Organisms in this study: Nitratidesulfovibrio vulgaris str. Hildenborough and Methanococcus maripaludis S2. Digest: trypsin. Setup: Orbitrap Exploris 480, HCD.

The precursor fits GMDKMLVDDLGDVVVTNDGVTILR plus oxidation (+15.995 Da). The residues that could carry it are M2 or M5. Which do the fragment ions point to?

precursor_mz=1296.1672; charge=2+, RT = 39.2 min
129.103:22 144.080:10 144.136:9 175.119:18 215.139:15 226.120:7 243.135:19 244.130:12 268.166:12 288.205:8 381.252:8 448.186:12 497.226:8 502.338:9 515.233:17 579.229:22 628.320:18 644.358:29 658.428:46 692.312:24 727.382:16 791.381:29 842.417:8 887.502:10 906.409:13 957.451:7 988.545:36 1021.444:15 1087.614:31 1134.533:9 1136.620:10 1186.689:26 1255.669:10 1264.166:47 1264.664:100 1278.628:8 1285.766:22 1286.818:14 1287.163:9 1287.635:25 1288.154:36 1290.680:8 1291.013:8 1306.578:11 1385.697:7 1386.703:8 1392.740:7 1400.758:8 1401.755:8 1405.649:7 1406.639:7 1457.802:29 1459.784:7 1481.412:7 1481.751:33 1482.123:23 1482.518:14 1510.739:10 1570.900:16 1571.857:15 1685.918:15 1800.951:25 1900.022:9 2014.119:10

M2 bears the modification, and the peptide is GM[Oxidation]DKMLVDDLGDVVVTNDGVTILR. On the basis of b4 at 448.186 and y21(2+) at 1136.620, the site that fits is M2, not M5.

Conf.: 98%
Identified fragments: 175.119 is y1, 288.205 is y2, 502.338 is y4, 658.428 is y6, 887.502 is y8, 988.545 is y9, 1087.614 is y10, 1186.689 is y11, 1285.766 is y12, 1400.758 is y13, 1457.802 is y14, 1570.900 is y15, 1685.918 is y16, 1800.951 is y17, 1900.022 is y18, 1136.620 is y21(2+), 448.186 is b4, 579.229 is b5, 692.312 is b6, 791.381 is b7, 906.409 is b8, 1021.444 is b9, 1134.533 is b10, 1306.578 is b12, 1405.649 is b13, 515.233 is b5-CH4SO, 628.320 is b6-CH4SO, 727.382 is b7-CH4SO, 842.417 is b8-CH4SO, 1264.166 is prec-CH4SO(2+), 1287.163 is prec-H2O(2+), 1287.635 is prec-NH3(2+), 215.139 is int. TI, 244.130 is int. DK, 1264.664 is prec-CH4SO(2+)+i, 1401.755 is y13+i